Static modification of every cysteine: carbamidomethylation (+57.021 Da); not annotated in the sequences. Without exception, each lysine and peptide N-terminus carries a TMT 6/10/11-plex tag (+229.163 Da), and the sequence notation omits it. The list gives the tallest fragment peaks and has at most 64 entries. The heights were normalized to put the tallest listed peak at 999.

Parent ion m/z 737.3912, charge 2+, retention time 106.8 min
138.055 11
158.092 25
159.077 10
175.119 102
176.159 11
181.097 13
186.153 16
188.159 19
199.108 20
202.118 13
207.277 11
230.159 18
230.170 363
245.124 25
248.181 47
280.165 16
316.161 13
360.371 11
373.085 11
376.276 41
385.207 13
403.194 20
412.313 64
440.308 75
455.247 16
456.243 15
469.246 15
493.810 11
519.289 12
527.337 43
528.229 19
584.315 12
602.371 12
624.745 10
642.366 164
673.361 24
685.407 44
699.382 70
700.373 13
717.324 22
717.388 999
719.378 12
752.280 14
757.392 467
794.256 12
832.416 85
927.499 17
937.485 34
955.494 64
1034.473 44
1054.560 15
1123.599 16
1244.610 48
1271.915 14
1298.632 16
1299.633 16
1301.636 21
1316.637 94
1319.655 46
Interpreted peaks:
- 175.119: y1+
- 519.289: y5+
- 717.388: y7+
- 832.416: y8+
- 1034.473: y10+
- 440.308: b2+
- 527.337: b3+
- 642.366: b4+
- 757.392: b5+
- 955.494: b7+
- 1054.560: b8+
- 158.092: y1-NH3+
- 245.124: y2-NH3+
- 316.161: y3-NH3+
- 403.194: y4-NH3+
- 699.382: y7-H2O+
- 937.485: b7-H2O+
- 412.313: a2+
- 927.499: a7+
- 159.077: internal SA
- 181.097: internal PT-H2O
- 199.108: internal PT
- 385.207: internal PTVS
- 456.243: internal PTVSA
- 230.170: cleaved tag
Possible sequences:
1. PLSDDPTVSASR - 0.99
Elemental formula: C59[13C]4H105N16[15N]O23
Theoretical neutral mass: 1472.7674 Da
Mass error: +0.3 ppm
Explained intensity: 79%
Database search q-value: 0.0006
Precursor neutral mass: 1472.768 Da
Residues the ladder does not order: P1-L2, P6-T7, S9-S11

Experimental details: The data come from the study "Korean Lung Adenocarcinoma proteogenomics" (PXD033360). Material from Homo sapiens was analysed. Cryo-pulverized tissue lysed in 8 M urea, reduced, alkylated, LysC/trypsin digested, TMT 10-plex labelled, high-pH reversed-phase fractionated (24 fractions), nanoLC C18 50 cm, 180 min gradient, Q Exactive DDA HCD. Sample details: material: lung tissue; clinical group: never-smoker lung adenocarcinoma without EGFR or ALK alteration; extract: tryptic peptides, high-pH reversed-phase fraction, global proteome; fraction: 2. Peptides were generated by digestion with trypsin. Acquisition: HCD on Q Exactive.